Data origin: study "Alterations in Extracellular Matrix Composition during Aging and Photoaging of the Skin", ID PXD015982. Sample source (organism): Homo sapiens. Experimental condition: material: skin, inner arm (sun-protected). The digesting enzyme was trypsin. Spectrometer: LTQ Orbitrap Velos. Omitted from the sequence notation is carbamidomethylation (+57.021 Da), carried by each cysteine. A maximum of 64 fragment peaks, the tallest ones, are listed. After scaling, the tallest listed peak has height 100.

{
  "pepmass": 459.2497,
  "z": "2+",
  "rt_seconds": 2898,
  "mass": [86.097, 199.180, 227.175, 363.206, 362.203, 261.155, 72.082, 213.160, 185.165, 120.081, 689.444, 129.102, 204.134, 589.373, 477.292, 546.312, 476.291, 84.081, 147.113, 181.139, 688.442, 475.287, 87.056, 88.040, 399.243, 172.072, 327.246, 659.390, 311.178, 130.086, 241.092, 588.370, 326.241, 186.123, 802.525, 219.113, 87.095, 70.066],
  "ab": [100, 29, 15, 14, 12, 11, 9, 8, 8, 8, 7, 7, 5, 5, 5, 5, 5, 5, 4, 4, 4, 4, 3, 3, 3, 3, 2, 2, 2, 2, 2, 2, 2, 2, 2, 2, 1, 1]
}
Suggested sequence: NGSLFAFR[Label:13C(6)]
Est. probability: 85%
Also possible: anything else 15%
Mods: a heavy SILAC label on R8
Chemical formula: C36[13C]6H62N12O11
Monoisotopic mass: 916.4862 Da
Error: -1.5 ppm
Intensity explained: 44%
Bonds covered: 5 of 7
Protein match: Vitronectin (VTN, P04004)
Protein's organism: Homo sapiens
Neutral mass: 916.485 Da
Stretches of unproven order: N1-G2, A6-F7
Ion assignments: 86.10: L/I immonium; 87.06: a1; 120.08: F immonium; 172.07: b2; 181.14: y1; 219.11: internal FA; 241.09: b3-H2O; 311.18: y2-NH3; 399.24: y3; 546.31: y4; 659.39: y5